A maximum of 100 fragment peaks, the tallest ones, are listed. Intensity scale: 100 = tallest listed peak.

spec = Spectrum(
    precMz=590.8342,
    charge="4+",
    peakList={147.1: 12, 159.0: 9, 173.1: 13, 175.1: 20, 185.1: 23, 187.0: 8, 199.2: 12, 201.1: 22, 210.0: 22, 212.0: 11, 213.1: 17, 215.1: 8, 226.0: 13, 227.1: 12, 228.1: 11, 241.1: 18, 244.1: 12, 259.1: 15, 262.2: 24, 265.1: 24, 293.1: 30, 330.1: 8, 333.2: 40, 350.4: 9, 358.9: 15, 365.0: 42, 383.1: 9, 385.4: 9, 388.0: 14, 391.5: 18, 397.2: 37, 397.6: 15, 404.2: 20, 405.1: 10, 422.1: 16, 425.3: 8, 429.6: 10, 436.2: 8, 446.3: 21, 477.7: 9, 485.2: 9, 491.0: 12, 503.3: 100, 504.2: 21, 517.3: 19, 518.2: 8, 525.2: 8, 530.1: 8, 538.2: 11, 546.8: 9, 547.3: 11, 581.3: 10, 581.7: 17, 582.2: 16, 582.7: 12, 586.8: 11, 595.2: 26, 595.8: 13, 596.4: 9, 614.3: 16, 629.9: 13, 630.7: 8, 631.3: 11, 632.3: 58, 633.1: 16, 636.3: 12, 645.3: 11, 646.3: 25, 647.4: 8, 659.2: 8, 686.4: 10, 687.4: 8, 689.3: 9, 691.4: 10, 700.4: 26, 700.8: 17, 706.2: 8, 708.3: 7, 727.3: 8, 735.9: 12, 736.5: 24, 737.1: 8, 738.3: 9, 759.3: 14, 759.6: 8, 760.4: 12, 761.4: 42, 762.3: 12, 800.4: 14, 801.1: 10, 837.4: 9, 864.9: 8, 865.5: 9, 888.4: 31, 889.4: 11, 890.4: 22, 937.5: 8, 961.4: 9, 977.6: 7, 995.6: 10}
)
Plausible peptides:
1. LVKPQKLSTPPPLAEEEGLASR [confident, 99%]
Modifications: none | Formula: C105H178N28O33 | Calculated mass: 2359.3111 Da | Mass error: -1.4 ppm | Explained intensity: 34% | Bond coverage: 13 of 21 | Source protein: Ankyrin-1 (ANK1, P16157) | Position in protein: 953-974 | Neutral mass: 2359.308 Da
Ion assignments: 503.3 y(5), 632.3 y(6), 761.4 y(7), 333.2 y(3), 397.2 b(11)³⁺, 262.2 y(2), 185.1 a(2), 890.4 y(8), 504.2 y(5) isotope, 446.3 y(4), 404.2 b(7)²⁺, 175.1 y(1), 213.1 b(2), 633.1 y(6) isotope, 735.9 b(14)²⁺, 244.1 y(2)-H2O, 762.3 y(7) isotope, 995.6 b(9), 961.4 y(9), 864.9 b(16)²⁺, 977.6 b(9)-H2O

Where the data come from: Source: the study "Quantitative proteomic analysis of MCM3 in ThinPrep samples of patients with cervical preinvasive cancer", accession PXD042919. Source organism: Homo sapiens. Sample details: material: cervical cytology cells (ThinPrep liquid-based sample); method: Orbitrap Fusion Lumos, DDA. The protease here was trypsin. Expect fragment mass errors of up to 0.5 m/z.